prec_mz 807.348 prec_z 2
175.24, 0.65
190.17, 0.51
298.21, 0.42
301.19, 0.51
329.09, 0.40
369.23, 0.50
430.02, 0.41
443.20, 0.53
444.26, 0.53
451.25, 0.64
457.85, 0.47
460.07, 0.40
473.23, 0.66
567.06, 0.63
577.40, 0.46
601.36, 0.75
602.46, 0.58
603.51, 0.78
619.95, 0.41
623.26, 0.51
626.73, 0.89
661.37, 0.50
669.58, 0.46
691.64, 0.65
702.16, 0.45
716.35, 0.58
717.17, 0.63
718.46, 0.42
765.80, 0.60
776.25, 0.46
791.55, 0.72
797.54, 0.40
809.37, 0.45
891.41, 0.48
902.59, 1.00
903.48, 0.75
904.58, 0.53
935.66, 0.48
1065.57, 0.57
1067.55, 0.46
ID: DGQM[Oxidation]TYSVDGTGPNR (prob. 0.99)
Modified residues: oxidation on M4
Monoisotopic mass: 1612.6787 Da
Explained intensity: 21%
Protein: Catalase (katA, A0A1S1NVM4)
Residues: 376-390
Observed mass: 1612.681 Da
Order not fixed by the main ion series: D1-Q3, M4-T5, S7-V8, G10-T11, G12-N14
Peak assignments: 175.24 y1 | 301.19 b3 | 443.20 y4 | 601.36 y6 | 716.35 y7 | 902.59 y9 | 1065.57 y10

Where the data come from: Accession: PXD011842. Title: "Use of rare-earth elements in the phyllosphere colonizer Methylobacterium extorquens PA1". Sample: Methylorubrum extorquens PA1. Sample conditions: strain: PA1; material: bacterial cells. Proteins were proteolysed with trypsin. The peptide ions were fragmented by HCD; the mass spectrometer was Orbitrap Fusion. Low-resolution MS/MS; allow 0.5 m/z on fragment masses.